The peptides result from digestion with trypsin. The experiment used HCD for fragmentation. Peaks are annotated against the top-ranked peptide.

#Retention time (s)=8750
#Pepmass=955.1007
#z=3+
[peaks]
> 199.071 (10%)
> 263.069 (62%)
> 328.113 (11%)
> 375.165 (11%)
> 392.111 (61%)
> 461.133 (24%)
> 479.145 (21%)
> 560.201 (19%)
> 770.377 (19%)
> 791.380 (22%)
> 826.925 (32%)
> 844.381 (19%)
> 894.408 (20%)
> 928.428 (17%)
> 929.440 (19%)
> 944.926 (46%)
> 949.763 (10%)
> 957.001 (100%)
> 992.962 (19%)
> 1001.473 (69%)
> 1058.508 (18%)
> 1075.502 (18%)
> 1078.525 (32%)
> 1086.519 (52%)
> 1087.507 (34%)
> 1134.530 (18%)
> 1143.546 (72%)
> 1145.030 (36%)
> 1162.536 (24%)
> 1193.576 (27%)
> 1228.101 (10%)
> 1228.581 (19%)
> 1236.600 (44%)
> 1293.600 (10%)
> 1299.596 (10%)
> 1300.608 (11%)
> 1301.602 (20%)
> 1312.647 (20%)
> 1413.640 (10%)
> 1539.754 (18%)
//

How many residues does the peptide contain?
Its length is 24 residues.

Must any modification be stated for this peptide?
Yes. Modification entry: oxidation on M1, carbamidomethylation on C13 and carbamidomethylation on C21.

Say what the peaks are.
ion	m/z
y6+	791.380
y7+	928.428
y8+	1075.502
y9+	1162.536
y10+	1299.596
y11+	1413.640
y14++	894.408
y15++	944.926
y16++	1001.473
y18++	1086.519
y19++	1143.546
y21++	1236.600
b2+	263.069
b3+	392.111
b4+	479.145
y16-NH3++	992.962
y19-H2O++	1134.530
b2-CH4SO+	199.071
b3-CH4SO+	328.113
b4-H2O+	461.133
b5-H2O+	560.201
y7+ M+1	929.440
y10+ M+1	1300.608

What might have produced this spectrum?
M[Oxidation]DESVNGILTTLC[Carbamidomethyl]NHSFHSQC[Carbamidomethyl]LQR
Certainty: 0.99

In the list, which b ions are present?
b2, b3 and b4.